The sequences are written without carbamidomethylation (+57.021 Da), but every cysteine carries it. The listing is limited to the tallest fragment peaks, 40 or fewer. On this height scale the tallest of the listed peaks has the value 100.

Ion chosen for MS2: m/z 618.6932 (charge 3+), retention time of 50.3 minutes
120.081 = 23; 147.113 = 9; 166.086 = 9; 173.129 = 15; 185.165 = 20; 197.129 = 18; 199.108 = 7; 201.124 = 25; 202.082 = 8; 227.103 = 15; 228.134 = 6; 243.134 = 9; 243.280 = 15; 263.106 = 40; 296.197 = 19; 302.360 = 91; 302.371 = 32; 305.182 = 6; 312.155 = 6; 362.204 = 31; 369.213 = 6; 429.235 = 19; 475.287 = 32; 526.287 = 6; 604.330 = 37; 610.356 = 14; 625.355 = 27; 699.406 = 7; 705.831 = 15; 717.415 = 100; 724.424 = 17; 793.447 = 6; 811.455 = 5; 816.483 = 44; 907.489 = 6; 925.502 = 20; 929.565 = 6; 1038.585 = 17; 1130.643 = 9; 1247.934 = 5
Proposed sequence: ISLDPVVSNLVLEIGGTK (very strong)
Calculated mass: 1853.0510 Da
Mass error: +3.7 ppm
Bond coverage: 14 of 17
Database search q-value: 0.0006
Precursor neutral mass: 1853.058 Da
Ions assigned: y1 147.11 | y3 305.18 | y4 362.20 | y5 475.29 | y6 604.33 | y7 717.42 | y8 816.48 | y9 929.57 | y11 1130.64 | b2 201.12 | b4 429.24 | b5 526.29 | b6 625.36 | b7 724.42 | b8 811.46 | b9 925.50 | b10 1038.59 | y7-H2O 699.41 | b3-H2O 296.20 | b8-H2O 793.45 | b9-H2O 907.49 | a2 173.13 | int. PV 197.13 | int. SN 202.08 | int. NL 228.13 | int. LE 243.13 | int. DPV 312.16 | int. PVVSNL 610.36

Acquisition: Derived from Legionella pneumophila. Digestion: trypsin. Fragment spectra were generated by HCD and measured on Q Exactive.